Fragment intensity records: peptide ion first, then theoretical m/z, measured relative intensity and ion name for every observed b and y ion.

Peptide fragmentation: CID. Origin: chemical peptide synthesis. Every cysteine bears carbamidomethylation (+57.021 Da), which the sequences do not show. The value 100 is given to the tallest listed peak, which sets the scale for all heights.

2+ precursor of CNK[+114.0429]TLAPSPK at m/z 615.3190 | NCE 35
244.166	24	y2
250.147	2	y5²⁺
275.081	9	b2
331.198	12	y3
357.213	4	y7²⁺
428.250	100	y4
450.224	1	b7²⁺
478.282	7	y8²⁺
493.740	4	b8²⁺
499.287	74	y5
517.219	28	b3
535.304	5	y9²⁺
542.266	7	b9²⁺
713.419	57	y7
731.350	17	b5
802.388	44	b6
899.440	5	b7
955.557	23	y8
986.472	13	b8
1069.600	1	y9
1083.525	2	b9

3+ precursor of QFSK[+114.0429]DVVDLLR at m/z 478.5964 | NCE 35
175.119	3	y1
201.147	2	y3²⁺
258.661	4	y4²⁺
276.134	2	b2
288.203	11	y2
308.195	27	y5²⁺
357.729	5	y6²⁺
401.287	75	y3
410.203	8	b6²⁺
415.243	2	y7²⁺
459.738	15	b7²⁺
516.314	100	y4
517.251	30	b8²⁺
536.311	2	y8²⁺
573.793	2	b9²⁺
579.828	10	y9²⁺
615.382	64	y5
653.362	1	y10²⁺
714.451	3	y6
819.400	2	b6

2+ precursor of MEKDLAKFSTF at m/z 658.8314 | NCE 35
261.090	1	b2
267.134	39	y2
315.168	2	y5²⁺
344.670	1	b6²⁺
350.687	2	y6²⁺
354.166	17	y3
389.185	21	b3
407.229	7	y7²⁺
408.718	3	b7²⁺
464.742	18	y8²⁺
482.252	17	b8²⁺
501.234	45	y4
504.212	17	b4
525.768	10	b9²⁺
528.790	8	y9²⁺
576.292	62	b10²⁺
593.311	12	y10²⁺
617.296	40	b5
629.329	49	y5
688.333	70	b6
700.366	38	y6
813.451	15	y7
816.428	100	b7
928.477	28	y8
963.497	89	b8
1050.529	88	b9
1056.572	2	y9
1151.577	14	b10

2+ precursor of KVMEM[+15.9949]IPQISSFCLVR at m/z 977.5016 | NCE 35
488.254	2	b4
547.302	1	y4
587.304	2	b10²⁺
635.289	2	b5
694.370	2	y5
748.373	16	b6
781.403	5	y6
798.400	2	y13²⁺
840.912	3	b14²⁺
845.426	2	b7
863.920	3	y14²⁺
868.435	15	y7
913.454	9	y15²⁺
981.519	2	y8
1086.569	7	b9
1109.577	3	y9
1173.601	2	b10
1206.630	100	y10
1260.633	1	b11
1319.714	8	y11
1407.701	1	b12
1466.749	6	y12
1595.792	2	y13
1726.833	2	y14
1779.884	2	b15

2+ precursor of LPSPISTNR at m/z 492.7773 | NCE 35
175.119	2	y1
211.144	15	b2
289.162	2	y2
295.666	3	y5²⁺
298.176	20	b3
344.193	32	y6²⁺
387.709	42	y7²⁺
390.210	5	y3
395.229	2	b4
436.235	100	y8²⁺
477.242	29	y4
508.313	2	b5
590.326	11	y5
687.378	70	y6
774.410	43	y7
871.463	5	y8

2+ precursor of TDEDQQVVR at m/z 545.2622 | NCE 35
175.119	42	y1
217.082	49	b2
274.187	81	y2
346.124	20	b3
372.704	2	y6²⁺
373.256	61	y3
437.225	25	y7²⁺
461.151	27	b4
494.738	10	y8²⁺
501.314	64	y4
589.210	17	b5
629.373	51	y5
717.269	17	b6
744.400	74	y6
816.337	30	b7
873.442	100	y7
915.405	41	b8
988.469	5	y8

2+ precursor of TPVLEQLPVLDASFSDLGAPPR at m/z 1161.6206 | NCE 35
369.224	8	y3
411.260	2	b4
440.262	1	y4
497.283	3	y5
540.303	4	b5
610.367	5	y6
616.799	1	y12²⁺
668.361	8	b6
725.394	2	y7
781.445	24	b7
812.426	7	y8
827.944	2	y16²⁺
891.973	3	y17²⁺
956.494	3	y18²⁺
959.495	7	y9
977.567	7	b9
1013.036	4	y19²⁺
1046.526	15	y10
1062.570	4	y20²⁺
1090.651	7	b10
1111.097	4	y21²⁺
1117.564	25	y11
1205.678	4	b11
1232.591	16	y12
1276.715	4	b12
1345.675	12	y13
1363.747	1	b13
1444.743	2	y14
1510.815	3	b14
1541.796	100	y15
1654.880	12	y16
1712.874	3	b16
1782.938	4	y17
1825.958	2	b17
1911.981	3	y18
1954.017	8	b19

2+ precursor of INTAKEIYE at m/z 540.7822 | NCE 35
228.134	43	b2
311.124	81	y2
329.182	16	b3
341.176	1	y5²⁺
385.724	4	b7²⁺
400.219	6	b4
424.208	3	y3
427.219	4	y7²⁺
467.256	13	b8²⁺
484.240	6	y8²⁺
528.314	5	b5
553.250	4	y4
657.357	7	b6
681.345	24	y5
752.383	44	y6
770.441	85	b7
853.430	100	y7
933.504	78	b8
967.473	11	y8

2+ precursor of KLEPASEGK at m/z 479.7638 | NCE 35
147.113	2	y1
204.134	29	y2
242.186	11	b2
294.653	4	y6²⁺
333.177	2	y3
371.229	28	b3
378.200	2	b7²⁺
406.711	3	b8²⁺
415.716	3	y8²⁺
420.209	7	y4
468.282	12	b4
491.246	3	y5
539.319	3	b5
588.299	80	y6
626.351	3	b6
717.341	63	y7
755.393	43	b7
812.415	8	b8
830.425	100	y8

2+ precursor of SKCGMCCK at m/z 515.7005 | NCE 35
216.134	18	b2
217.097	1	b4²⁺
307.143	4	y2
376.165	14	b3
408.137	5	y6²⁺
433.186	2	b4
467.174	10	y3
472.184	11	y7²⁺
564.227	5	b5
598.215	5	y4
655.236	46	y5
724.258	6	b6
815.267	100	y6
884.288	6	b7

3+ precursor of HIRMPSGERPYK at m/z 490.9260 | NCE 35
204.118	8	y3²⁺
251.150	8	b2
269.650	3	b4²⁺
282.169	6	y4²⁺
361.692	6	b6²⁺
390.203	3	b7²⁺
407.229	8	y3
418.717	33	y7²⁺
454.724	11	b8²⁺
467.243	14	y8²⁺
532.763	17	y9²⁺
538.292	8	b4
563.330	6	y4
610.814	53	y10²⁺
662.833	47	b11²⁺
667.356	100	y11²⁺
749.394	8	y6
933.479	6	y8

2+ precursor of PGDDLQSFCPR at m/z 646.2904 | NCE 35
270.108	16	b3
272.172	19	y2
385.135	49	b4
432.202	37	y3
454.226	1	y7²⁺
498.219	22	b5
579.271	32	y4
626.278	30	b6
666.303	100	y5
713.310	7	b7
794.361	85	y6
860.378	7	b8
907.445	53	y7
1020.409	10	b9
1022.472	18	y8
1137.499	10	y9
1194.521	12	y10

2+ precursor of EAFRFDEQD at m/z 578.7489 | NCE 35
201.087	2	b2
262.103	8	y2
348.155	2	b3
383.680	2	b6²⁺
391.146	9	y3
448.201	6	b7²⁺
478.709	3	y7²⁺
504.257	14	b4
506.173	7	y4
512.230	100	b8²⁺
514.228	7	y8²⁺
651.325	5	b5
653.241	11	y5
766.352	12	b6
809.342	8	y6
895.394	15	b7
956.411	6	y7
1023.453	5	b8
1027.448	1	y8

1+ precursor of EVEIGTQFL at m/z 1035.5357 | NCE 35
358.161	4	b3
407.229	6	y3
471.245	3	b4
508.277	3	y4
528.266	3	b5
565.298	16	y5
629.314	12	b6
678.382	60	y6
757.373	53	b7
807.425	39	y7
904.441	100	b8